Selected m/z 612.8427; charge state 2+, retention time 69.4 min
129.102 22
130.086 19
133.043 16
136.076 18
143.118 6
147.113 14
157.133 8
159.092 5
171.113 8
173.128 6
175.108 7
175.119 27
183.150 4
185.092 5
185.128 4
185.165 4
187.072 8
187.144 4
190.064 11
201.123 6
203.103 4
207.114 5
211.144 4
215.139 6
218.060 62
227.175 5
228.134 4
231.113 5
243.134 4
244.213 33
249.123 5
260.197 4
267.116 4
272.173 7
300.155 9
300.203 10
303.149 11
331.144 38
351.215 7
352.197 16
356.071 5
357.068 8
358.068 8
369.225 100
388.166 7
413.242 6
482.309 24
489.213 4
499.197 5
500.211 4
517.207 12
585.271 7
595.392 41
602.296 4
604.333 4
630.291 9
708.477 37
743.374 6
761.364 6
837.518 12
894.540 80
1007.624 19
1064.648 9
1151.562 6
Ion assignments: 175.12 (y1 +R) | 272.17 (y2 +P) | 369.23 (y3 +P) | 482.31 (y4 +L) | 595.39 (y5 +L) | 708.48 (y6 +I) | 837.52 (y7 +E) | 894.54 (y8 +G) | 1007.62 (y9 +L) | 1064.65 (y10 +G) | 218.06 (b2 +C(cam)G) | 331.14 (b3 +L) | 388.17 (b4 +G) | 517.21 (b5 +E) | 630.29 (b6 +I) | 743.37 (b7 +L) | 351.22 (y3-H2O) | 352.20 (y3-NH3) | 499.20 (b5-H2O) | 133.04 (a1) | 190.06 (a2) | 303.15 (a3) | 489.21 (a5) | 602.30 (a6) | 604.33 (precursor-NH3^2+) | 143.12 (internal GL-CO) | 171.11 (internal GL) | 183.15 (internal LP-CO) | 187.07 (internal GE) | 211.14 (internal LP) | 215.14 (internal EI-CO) | 227.18 (internal IL) | 228.13 (internal GLG) | 243.13 (internal EI) | 300.16 (internal LGE) | 413.24 (internal LGEI)
Sequences that fit:
1. C(cam)GLGEILLPPR: 0.99
Mods: carbamidomethylation on C1
Precursor error: +1.0 ppm
Intensity explained: 72%
Bonds covered: 10 of 10
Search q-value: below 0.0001

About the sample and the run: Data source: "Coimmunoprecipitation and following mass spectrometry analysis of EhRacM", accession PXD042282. Sampled organism(s): Entamoeba histolytica HM-1:IMSS. Recorded for this sample: strain: HM-1:IMSS; material: trophozoites; genotype: HA-EhRacM overexpression; treatment: DSP crosslinking; medium: BIS medium; extract: anti-HA co-immunoprecipitation eluate. Digestion enzyme: trypsin. Which instrument? Orbitrap Fusion Lumos.